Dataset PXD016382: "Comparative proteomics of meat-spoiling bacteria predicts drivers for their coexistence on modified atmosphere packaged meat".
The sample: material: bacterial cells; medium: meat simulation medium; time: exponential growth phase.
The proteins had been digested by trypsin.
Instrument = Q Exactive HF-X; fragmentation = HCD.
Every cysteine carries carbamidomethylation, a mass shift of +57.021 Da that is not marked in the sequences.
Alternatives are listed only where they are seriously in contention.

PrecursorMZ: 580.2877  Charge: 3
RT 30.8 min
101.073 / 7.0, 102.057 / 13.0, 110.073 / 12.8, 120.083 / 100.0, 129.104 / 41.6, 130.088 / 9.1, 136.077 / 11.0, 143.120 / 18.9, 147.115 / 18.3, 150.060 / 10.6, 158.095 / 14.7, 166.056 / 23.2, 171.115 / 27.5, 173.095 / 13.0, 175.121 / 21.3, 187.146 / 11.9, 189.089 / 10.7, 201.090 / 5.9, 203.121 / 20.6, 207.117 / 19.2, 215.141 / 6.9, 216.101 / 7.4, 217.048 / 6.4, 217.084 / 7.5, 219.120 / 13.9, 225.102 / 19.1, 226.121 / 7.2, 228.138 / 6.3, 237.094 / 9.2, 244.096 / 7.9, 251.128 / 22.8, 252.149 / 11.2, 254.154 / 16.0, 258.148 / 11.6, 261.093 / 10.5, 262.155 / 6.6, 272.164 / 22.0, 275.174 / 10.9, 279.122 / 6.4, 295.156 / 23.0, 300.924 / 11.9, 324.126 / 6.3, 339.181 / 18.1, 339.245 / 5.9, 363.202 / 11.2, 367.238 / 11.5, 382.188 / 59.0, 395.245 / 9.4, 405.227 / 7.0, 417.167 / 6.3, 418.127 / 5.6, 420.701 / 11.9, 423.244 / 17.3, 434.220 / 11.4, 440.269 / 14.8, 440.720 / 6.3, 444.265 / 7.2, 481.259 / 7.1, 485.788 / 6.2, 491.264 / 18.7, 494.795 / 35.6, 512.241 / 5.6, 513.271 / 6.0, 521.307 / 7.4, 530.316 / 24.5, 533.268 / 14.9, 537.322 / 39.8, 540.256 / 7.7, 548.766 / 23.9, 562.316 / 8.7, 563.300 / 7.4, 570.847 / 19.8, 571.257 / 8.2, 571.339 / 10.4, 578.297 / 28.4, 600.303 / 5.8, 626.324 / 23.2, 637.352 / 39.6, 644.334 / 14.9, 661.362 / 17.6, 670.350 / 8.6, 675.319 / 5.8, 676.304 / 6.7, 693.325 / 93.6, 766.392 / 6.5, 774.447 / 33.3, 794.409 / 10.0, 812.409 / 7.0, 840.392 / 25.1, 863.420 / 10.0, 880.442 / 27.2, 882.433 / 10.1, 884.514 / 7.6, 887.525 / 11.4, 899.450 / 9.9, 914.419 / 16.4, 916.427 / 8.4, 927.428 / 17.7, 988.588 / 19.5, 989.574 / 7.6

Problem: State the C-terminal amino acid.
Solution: The residue is arginine (R).

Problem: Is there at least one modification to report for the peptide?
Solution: Modified: yes (deamidation on N11).

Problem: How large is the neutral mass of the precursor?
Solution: In daltons, 1737.841, from (m/z − 1.00728) × 3.

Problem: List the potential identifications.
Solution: EAVKESPASFN[Deamidated]SQTSR
Est. probability: 0.99

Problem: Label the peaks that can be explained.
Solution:
101.073,immonium Q
102.057,a1
120.083,immonium F
158.095,y1-NH3
173.095,a2
175.121,y1
201.090,b2
262.155,y2
272.164,a3
363.202,y3
420.701,y7(2+)
491.264,y4
578.297,y5
626.324,b6-H2O
644.334,b6
675.319,y6-H2O
676.304,y6-NH3
693.325,y6
794.409,b8-H2O
840.392,y7
882.433,b9-NH3
899.450,b9
927.428,y8

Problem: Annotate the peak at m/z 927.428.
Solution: m/z 927.428 corresponds to y8, i.e. the last 8 residues (SFNSQTSR), charge 1+.

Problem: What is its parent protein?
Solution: Nitroreductase family protein (RAK27_17615, A0AAW9JVB8, Carnobacterium maltaromaticum), residues 35 to 50.

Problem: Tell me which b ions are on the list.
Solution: b2, b6 and b9.